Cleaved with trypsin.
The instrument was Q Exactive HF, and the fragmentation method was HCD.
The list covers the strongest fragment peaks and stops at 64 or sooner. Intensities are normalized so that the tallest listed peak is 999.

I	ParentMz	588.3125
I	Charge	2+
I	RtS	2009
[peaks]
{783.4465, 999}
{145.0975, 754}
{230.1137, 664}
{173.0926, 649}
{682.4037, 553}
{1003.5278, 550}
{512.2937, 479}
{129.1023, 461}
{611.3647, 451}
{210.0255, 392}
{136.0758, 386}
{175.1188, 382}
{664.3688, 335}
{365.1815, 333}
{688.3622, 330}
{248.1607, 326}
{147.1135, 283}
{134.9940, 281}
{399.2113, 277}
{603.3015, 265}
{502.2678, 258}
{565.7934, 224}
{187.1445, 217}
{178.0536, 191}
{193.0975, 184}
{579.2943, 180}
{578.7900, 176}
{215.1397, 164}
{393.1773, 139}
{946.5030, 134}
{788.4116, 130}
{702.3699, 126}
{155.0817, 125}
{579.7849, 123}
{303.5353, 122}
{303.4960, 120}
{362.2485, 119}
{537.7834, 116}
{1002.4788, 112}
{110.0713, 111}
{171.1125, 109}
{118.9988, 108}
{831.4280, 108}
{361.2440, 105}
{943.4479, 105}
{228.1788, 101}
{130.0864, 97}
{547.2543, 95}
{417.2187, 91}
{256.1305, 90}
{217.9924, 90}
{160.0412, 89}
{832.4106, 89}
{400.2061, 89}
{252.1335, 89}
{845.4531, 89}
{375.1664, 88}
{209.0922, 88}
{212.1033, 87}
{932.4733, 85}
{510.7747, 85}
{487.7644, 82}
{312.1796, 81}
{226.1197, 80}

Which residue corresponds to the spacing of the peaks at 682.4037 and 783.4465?
The distance between the peaks is 101.0428, which fits the residue mass of threonine (T), 101.0477.

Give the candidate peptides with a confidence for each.
TAGYTAVISHR (prob. 99%)

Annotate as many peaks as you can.
110.07 → immonium H
136.08 → immonium Y
145.10 → a2
155.08 → b2-H2O
171.11 → int. AV
173.09 → b2
175.12 → y1
212.10 → b3-H2O
230.11 → b3
312.18 → y2
365.18 → a4
375.17 → b4-H2O
393.18 → b4
399.21 → y3
502.27 → y9²⁺
512.29 → y4
537.78 → y10²⁺
547.25 → b6-H2O
611.36 → y5
682.40 → y6
783.45 → y7
946.50 → y8
1003.53 → y9

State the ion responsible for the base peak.
The signal at m/z 783.4465 corresponds to y7, namely the last 7 residues (TAVISHR), charge 1+.

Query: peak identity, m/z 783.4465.
What appears at m/z 783.4465 is y7, namely the last 7 residues (TAVISHR), charge 1+.